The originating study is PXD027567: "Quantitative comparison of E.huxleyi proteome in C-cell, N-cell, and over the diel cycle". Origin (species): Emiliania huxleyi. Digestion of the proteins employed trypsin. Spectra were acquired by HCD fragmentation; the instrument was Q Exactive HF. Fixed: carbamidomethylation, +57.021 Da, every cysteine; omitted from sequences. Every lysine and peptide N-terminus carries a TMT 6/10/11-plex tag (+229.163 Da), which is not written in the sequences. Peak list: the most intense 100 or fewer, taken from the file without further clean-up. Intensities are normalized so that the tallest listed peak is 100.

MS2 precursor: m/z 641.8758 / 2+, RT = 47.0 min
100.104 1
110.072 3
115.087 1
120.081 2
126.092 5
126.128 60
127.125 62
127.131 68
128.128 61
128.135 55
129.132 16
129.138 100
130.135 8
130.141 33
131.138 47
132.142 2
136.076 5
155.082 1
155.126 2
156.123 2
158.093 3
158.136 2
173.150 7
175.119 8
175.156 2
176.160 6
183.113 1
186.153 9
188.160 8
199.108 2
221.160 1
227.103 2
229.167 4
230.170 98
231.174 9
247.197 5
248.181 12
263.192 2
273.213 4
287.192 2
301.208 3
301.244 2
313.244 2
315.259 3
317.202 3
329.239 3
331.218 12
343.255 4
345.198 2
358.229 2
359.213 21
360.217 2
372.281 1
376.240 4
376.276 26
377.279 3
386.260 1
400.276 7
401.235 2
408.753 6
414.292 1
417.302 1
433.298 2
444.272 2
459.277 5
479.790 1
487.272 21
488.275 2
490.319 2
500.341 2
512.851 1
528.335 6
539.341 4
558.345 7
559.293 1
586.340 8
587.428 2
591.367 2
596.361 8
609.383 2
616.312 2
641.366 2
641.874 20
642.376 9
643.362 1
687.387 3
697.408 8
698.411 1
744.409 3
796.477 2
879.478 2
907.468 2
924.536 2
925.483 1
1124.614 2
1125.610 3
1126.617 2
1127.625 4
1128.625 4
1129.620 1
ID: EQVTGYK
Conf.: secure
Modifications: only the fixed ones | Elemental formula: C52[13C]8H97N11[15N]2O17 | Monoisotopic mass: 1281.7334 Da | Mass error: +2.8 ppm | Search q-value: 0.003 | Protein match: Glycine cleavage system P protein (EHUX00137_LOCUS7302, A0A7S3W3A5) | Organism: Emiliania huxleyi | Peptide ends: one end was not made by the enzyme | Order not shown by the fragments: none
Identified fragments:
126.128 tag reporter
127.125 tag reporter
127.131 tag reporter
128.128 tag reporter
128.135 tag reporter
129.132 tag reporter
129.138 tag reporter
130.135 tag reporter
130.141 tag reporter
131.138 tag reporter
132.142 tag reporter+i
136.076 immonium Y
230.170 whole tag
231.174 whole tag+i
331.218 a1
359.213 b1
360.217 b1+i
376.276 y1
377.279 y1+i
459.277 a2
487.272 b2
488.275 b2+i
539.341 y2
558.345 a3
586.340 b3
596.361 y3
641.874 precursor^2
642.376 precursor^2+i
687.387 b4
697.408 y4
698.411 y4+i
744.409 b5
796.477 y5
879.478 a6
907.468 b6
924.536 y6